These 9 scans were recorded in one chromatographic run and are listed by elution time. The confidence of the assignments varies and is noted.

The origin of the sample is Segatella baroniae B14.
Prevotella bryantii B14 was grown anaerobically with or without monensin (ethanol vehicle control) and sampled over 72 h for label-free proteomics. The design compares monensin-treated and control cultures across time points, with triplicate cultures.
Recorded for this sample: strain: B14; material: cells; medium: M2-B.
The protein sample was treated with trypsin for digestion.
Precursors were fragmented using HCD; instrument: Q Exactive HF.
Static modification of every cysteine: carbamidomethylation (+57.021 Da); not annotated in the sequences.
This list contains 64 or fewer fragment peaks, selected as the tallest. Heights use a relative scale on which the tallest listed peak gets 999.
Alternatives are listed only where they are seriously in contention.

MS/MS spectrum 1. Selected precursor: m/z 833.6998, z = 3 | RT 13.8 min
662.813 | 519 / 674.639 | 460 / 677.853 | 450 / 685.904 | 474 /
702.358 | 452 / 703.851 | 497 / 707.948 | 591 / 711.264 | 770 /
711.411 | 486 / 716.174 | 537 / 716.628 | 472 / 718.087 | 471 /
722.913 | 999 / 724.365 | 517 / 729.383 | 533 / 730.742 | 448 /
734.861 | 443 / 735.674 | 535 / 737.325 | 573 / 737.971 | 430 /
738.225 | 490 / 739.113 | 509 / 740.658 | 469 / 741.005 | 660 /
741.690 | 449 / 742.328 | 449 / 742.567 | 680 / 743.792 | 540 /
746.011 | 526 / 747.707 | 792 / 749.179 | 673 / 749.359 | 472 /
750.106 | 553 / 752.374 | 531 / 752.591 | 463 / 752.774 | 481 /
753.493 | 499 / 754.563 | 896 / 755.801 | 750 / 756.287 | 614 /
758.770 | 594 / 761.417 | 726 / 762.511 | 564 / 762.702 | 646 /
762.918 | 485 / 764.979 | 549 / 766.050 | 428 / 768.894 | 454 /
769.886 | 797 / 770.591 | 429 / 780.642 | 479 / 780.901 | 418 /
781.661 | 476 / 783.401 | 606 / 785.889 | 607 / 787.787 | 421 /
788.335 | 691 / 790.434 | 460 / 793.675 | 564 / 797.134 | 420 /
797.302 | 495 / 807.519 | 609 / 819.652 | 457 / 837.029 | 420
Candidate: none found

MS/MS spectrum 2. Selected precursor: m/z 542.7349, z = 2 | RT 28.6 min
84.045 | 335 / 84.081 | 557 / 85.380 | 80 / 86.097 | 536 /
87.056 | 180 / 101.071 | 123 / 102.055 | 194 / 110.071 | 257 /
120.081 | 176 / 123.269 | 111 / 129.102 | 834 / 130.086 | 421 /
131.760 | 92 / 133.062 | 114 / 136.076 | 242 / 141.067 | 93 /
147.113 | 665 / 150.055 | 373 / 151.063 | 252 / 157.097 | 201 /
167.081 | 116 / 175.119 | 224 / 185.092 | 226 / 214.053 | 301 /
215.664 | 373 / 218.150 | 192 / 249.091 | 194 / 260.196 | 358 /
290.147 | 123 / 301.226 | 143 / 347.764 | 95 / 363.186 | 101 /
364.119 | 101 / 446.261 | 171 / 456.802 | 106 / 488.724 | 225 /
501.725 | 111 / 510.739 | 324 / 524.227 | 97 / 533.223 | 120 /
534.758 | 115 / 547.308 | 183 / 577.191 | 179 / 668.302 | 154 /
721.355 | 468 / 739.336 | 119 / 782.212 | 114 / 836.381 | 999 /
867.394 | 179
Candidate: M[+15.9949]TDAMAETAK (55%)
Fragment annotation: 147.113 = y1, 218.150 = y2, 721.355 = y7, 836.381 = y8, 249.091 = b2, 364.119 = b3, 129.102 = y1-H2O, 130.086 = y1-NH3, 185.092 = b2-CH4SO, 510.739 = p-CH4SO^2, 84.045 = E-H2O immonium, 84.081 = K-NH3 immonium, 102.055 = E immonium

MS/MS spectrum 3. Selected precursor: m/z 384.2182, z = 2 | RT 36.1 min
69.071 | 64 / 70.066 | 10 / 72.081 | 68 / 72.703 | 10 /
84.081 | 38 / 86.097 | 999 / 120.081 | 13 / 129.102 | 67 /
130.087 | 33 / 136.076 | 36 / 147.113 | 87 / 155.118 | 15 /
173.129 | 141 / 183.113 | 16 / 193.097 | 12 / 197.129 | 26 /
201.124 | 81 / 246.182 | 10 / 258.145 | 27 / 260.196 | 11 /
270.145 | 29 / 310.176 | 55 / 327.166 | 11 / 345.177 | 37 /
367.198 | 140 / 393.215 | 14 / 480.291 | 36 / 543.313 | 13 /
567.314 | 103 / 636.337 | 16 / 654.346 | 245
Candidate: TVGVTYK (15%); TGVVTYK (10%)
Fragment annotation (best match): 147.113 = y1, 310.176 = y2, 567.314 = y5, 201.124 = b2, 258.145 = b3, 129.102 = y1-H2O, 130.087 = y1-NH3, 393.215 = y3-H2O, 183.113 = b2-H2O, 173.129 = a2, 72.081 = V immonium, 84.081 = K-NH3 immonium, 136.076 = Y immonium

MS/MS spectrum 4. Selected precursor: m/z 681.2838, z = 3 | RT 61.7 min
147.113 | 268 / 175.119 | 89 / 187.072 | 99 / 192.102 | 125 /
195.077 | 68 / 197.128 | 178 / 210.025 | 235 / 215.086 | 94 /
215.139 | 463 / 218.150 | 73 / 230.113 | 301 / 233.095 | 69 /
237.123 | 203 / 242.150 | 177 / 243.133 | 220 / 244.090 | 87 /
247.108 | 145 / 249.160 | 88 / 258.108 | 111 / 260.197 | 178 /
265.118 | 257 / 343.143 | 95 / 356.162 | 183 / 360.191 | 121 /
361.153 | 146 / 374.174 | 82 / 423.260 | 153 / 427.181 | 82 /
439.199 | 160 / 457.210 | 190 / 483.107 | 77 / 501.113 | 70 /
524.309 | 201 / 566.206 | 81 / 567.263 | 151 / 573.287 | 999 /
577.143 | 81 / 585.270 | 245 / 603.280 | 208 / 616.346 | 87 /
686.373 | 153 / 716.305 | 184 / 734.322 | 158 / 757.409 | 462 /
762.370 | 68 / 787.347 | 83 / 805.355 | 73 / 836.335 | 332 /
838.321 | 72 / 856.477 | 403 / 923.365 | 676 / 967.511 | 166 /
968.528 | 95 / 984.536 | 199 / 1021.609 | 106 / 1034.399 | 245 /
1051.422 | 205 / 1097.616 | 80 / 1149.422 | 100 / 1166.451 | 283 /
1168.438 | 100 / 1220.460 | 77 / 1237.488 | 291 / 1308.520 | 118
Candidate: unidentified

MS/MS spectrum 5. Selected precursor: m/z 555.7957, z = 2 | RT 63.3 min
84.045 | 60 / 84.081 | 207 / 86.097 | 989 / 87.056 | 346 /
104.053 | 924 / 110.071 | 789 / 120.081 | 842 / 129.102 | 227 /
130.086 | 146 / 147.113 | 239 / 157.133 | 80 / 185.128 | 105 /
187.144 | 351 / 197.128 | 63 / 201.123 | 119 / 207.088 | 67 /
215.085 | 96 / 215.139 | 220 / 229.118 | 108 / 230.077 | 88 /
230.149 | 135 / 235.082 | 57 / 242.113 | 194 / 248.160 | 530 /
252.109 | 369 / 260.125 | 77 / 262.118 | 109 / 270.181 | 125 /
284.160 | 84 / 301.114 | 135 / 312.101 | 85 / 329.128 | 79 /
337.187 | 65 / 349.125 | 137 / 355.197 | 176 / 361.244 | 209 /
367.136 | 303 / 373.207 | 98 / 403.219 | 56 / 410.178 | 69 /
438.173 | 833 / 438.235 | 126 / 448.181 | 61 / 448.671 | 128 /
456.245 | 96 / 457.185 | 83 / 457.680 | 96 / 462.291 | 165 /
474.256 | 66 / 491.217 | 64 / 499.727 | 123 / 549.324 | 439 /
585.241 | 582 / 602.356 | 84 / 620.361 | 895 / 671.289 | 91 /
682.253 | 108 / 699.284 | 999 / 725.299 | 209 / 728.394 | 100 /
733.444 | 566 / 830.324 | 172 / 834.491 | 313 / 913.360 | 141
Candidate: VELSLMGAYK (30%)
Fragment annotation: 147.113 = y1, 438.235 = y4, 229.118 = b2, 129.102 = y1-H2O, 130.086 = y1-NH3, 201.123 = a2, 84.045 = E-H2O immonium, 84.081 = K-NH3 immonium, 86.097 = L/I immonium, 104.053 = M immonium
Likely co-fragmented peptide: HNDAFNMTLASTLTK/3 at m/z 555.27, with 248.160 = y2, 252.109 = b2, 361.244 = y3, 367.136 = b3, 438.173 = b4, 462.291 = y4, 549.324 = y5, 585.241 = b5, 620.361 = y6, 699.284 = b6, 733.444 = y7, 830.324 = b7, 834.491 = y8

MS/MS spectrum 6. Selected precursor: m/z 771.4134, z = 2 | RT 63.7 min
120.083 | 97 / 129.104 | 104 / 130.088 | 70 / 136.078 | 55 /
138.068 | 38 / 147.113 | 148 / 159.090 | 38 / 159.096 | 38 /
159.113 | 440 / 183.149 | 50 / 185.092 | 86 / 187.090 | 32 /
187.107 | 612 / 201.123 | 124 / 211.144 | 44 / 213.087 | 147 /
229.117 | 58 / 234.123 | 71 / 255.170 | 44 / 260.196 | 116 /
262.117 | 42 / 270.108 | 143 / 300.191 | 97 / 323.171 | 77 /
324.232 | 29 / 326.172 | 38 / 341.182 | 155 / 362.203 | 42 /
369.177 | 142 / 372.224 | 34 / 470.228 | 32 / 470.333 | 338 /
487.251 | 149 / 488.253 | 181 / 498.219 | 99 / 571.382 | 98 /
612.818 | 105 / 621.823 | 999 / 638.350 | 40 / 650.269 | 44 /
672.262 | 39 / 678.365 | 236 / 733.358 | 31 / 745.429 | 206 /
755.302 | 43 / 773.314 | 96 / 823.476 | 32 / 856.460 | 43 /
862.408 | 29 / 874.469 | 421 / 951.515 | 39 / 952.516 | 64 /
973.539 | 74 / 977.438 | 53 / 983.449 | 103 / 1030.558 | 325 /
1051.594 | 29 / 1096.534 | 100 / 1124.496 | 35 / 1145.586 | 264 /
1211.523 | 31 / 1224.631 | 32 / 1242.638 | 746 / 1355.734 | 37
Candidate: none found

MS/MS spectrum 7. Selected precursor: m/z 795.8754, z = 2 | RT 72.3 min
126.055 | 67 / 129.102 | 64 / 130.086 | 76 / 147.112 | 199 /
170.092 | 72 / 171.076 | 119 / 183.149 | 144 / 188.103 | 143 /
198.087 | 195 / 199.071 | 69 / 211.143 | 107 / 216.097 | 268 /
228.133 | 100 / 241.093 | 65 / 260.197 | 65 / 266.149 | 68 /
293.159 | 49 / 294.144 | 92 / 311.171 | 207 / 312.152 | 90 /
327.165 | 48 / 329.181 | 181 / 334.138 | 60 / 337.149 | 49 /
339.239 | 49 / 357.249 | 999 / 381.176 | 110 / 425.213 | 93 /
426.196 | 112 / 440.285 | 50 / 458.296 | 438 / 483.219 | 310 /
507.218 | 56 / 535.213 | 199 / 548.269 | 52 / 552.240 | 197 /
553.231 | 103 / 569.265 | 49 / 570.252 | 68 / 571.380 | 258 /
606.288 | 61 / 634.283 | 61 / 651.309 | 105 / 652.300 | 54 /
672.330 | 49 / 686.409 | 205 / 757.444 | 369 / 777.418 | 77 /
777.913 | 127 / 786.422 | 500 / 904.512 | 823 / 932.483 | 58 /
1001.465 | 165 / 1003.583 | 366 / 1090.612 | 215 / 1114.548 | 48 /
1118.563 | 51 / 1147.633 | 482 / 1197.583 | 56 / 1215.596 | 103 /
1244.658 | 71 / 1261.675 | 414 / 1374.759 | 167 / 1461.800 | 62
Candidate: no peptide assigned
Several fragments fit a peptide of similar m/z: QSLNGSVFADITPIK/2 at m/z 795.43, with 147.112 = y1, 216.097 = b2, 260.197 = y2, 329.181 = b3, 357.249 = y3, 458.296 = y4, 571.380 = y5, 686.409 = y6, 757.444 = y7, 904.512 = y8, 1003.583 = y9, 1090.612 = y10, 1147.633 = y11, 1261.675 = y12, 1374.759 = y13, 1461.800 = y14

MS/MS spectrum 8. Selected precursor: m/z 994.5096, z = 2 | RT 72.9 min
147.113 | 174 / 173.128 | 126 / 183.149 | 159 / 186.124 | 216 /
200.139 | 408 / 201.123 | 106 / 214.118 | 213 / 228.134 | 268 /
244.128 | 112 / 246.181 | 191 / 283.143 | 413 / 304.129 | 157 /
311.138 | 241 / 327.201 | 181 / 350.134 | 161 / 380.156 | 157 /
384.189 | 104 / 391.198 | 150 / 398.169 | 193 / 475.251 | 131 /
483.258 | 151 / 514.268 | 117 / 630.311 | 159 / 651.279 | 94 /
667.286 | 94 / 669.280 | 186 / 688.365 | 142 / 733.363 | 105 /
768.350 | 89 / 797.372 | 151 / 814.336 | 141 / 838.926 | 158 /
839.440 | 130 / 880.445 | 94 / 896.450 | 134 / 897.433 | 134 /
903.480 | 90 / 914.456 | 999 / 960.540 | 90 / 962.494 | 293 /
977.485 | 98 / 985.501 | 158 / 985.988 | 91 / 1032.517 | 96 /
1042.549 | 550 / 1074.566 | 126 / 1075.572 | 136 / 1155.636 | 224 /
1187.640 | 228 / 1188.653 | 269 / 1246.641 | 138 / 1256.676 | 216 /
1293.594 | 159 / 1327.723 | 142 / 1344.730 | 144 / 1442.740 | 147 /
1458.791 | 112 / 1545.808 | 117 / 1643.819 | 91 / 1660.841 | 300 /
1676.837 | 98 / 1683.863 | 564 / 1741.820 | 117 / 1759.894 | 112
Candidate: ANSELNLTIEGIGEDATIK (50%)
Fragment annotation: 147.113 = y1, 733.363 = y7, 903.480 = y9, 1032.517 = y10, 1246.641 = y12, 985.501 = p-H2O^2, 985.988 = p-NH3^2

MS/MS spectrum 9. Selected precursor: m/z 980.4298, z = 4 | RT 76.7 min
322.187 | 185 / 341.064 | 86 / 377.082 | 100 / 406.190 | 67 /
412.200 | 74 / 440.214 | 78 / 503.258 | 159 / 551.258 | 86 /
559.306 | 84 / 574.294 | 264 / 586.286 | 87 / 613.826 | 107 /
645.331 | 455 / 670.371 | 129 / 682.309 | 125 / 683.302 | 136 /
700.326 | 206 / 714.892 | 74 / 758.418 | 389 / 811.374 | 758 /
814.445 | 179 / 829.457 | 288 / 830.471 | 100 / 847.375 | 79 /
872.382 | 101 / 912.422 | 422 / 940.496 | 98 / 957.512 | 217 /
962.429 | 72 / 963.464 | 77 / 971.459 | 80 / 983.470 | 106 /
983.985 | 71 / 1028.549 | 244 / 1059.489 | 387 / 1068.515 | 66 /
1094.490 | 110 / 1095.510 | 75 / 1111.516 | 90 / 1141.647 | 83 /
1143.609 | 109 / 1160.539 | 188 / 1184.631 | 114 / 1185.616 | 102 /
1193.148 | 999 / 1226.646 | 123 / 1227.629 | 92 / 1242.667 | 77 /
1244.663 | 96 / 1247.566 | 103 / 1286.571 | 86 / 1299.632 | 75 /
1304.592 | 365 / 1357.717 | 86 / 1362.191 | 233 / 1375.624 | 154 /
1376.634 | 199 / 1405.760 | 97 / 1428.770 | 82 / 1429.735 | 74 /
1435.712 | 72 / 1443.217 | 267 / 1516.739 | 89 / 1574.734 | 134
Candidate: unknown